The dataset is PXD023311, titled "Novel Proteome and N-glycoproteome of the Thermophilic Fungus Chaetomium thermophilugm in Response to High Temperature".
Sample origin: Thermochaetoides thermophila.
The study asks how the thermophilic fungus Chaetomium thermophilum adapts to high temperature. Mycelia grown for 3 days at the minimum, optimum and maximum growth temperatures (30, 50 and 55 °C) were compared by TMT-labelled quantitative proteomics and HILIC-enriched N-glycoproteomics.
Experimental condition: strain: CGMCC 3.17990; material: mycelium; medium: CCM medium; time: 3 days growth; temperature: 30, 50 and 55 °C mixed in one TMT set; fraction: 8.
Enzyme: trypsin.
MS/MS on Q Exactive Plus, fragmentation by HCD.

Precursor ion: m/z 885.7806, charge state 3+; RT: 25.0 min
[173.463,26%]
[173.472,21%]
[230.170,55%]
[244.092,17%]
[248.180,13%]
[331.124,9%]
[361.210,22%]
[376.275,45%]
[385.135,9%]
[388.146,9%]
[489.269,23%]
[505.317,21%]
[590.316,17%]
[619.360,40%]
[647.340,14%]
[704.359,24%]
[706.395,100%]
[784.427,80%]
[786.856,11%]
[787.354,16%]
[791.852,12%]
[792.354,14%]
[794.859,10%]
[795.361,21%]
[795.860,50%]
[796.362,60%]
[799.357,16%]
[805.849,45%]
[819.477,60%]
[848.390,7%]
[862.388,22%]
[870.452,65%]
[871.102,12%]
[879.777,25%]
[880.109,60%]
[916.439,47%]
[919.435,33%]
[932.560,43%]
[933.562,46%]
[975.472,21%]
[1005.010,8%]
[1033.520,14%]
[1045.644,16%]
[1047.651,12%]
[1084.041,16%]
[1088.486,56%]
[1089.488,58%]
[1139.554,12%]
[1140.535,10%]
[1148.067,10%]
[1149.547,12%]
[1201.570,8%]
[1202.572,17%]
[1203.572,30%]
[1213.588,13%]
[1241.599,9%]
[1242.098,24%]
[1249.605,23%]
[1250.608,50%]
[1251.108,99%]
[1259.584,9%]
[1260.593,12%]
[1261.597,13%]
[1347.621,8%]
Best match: [TMT6plex]-MQTGGPDGDLGSNEILLSNEK[TMT6plex] with a sodium ion in place of a proton (+21.982 Da) (unlocalised)
Estimated confidence: 0.90
Observed mass: 2654.320 Da
Fragment ions:
706.395 → y4
784.427 → y12^2
870.452 → y14^2
819.477 → y5
880.109 → precursor-NH3^3
1089.488 → b9+i
1088.486 → b9
230.170 → tag ion
916.439 → b7
933.562 → y6+i
376.275 → y1
932.560 → y6
619.360 → y3
879.777 → precursor-H2O^3
704.359 → b5
489.269 → b2
361.210 → b1
505.317 → y2
590.316 → b3
244.092 → internal NE
1084.041 → y19^2
1045.644 → y7
1033.520 → y18^2
647.340 → b4
1139.554 → y20-NH3^2
1148.067 → y20^2
385.135 → internal PDGD
331.124 → internal SNE
1201.570 → b10
1005.010 → y17^2